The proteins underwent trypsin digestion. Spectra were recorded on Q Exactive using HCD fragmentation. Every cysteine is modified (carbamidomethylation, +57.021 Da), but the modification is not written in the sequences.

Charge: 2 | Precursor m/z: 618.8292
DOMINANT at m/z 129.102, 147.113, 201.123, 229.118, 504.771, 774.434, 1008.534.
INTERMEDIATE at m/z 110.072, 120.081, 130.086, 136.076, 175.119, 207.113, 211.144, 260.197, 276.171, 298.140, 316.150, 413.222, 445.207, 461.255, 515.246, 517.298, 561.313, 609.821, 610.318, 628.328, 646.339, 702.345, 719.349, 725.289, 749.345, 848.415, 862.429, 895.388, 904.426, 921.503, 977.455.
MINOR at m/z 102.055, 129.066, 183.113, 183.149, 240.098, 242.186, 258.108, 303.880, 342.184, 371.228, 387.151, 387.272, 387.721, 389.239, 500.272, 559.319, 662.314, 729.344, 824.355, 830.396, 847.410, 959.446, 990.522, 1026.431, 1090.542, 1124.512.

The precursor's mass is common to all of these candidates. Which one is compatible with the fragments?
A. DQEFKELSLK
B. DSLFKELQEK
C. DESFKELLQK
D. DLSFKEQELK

D: DLSFKEQELK.

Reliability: 99%
Fragment annotation:
147.113 → y1+
260.197 → y2+
389.239 → y3+
517.298 → y4+
646.339 → y5+
774.434 → y6+
387.721 → y6++
921.503 → y7+
461.255 → y7++
1008.534 → y8+
504.771 → y8++
561.313 → y9++
229.118 → b2+
316.150 → b3+
848.415 → b7+
977.455 → b8+
1090.542 → b9+
129.102 → y1-H2O+
130.086 → y1-NH3+
242.186 → y2-H2O+
371.228 → y3-H2O+
500.272 → y4-NH3+
628.328 → y5-H2O+
990.522 → y8-H2O+
298.140 → b3-H2O+
445.207 → b4-H2O+
702.345 → b6-H2O+
830.396 → b7-H2O+
959.446 → b8-H2O+
201.123 → a2+
609.821 → p-H2O++
610.318 → p-NH3++
240.098 → int EQ-H2O
258.108 → int EQ
276.171 → int FK
387.151 → int EQE
515.246 → int KEQE
102.055 → imm. E
120.081 → imm. F